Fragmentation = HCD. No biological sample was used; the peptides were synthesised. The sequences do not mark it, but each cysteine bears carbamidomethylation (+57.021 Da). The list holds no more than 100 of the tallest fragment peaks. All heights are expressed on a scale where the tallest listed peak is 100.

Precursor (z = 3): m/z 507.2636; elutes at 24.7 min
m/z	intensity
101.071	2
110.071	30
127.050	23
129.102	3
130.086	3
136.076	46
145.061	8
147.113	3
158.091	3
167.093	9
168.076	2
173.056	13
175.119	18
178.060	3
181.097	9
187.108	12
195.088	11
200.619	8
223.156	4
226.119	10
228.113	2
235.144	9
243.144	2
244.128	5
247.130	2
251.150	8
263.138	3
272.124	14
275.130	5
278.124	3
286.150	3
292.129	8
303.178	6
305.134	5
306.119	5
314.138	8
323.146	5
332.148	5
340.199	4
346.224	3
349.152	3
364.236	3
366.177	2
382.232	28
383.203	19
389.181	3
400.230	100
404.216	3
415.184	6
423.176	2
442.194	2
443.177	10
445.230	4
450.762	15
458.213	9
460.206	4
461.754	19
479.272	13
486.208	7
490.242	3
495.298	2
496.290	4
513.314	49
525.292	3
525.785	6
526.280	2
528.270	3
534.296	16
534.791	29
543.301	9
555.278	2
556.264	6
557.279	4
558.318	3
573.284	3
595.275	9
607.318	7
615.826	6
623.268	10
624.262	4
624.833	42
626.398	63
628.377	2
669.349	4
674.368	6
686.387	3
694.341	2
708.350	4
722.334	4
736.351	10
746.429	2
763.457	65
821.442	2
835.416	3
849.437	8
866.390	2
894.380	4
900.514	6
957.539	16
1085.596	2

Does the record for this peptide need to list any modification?
No, none to report.

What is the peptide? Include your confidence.
  GDVYQGHHLLPGAR 99%

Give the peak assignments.
  175.119 y1
  303.178 y3
  400.230 y4
  200.619 y4²⁺
  513.314 y5
  626.398 y6
  763.457 y7
  382.232 y7²⁺
  900.514 y8
  450.762 y8²⁺
  957.539 y9
  479.272 y9²⁺
  1085.596 y10
  543.301 y10²⁺
  624.833 y11²⁺
  674.368 y12²⁺
  173.056 b2
  272.124 b3
  894.380 b8
  158.091 y1-NH3
  286.150 y3-NH3
  383.203 y4-NH3
  496.290 y5-NH3
  746.429 y7-NH3
  534.791 y10-NH3²⁺
  145.061 a2
  244.128 a3
  866.390 a8
  167.093 int(GH-CO)
  195.088 int(GH)
  223.156 int(HL-CO)
  226.119 int(PGA)
  235.144 int(VY-CO)
  251.150 int(HL)
  263.138 int(VY)
  292.129 int(YQ)
  323.146 int(QGH)
  332.148 int(GHH)
  349.152 int(YQG)
  364.236 int(HLL)
  445.230 int(GHHL)
  460.206 int(QGHH)
  486.208 int(YQGH)
  101.071 immonium Q
  110.071 immonium H
  136.076 immonium Y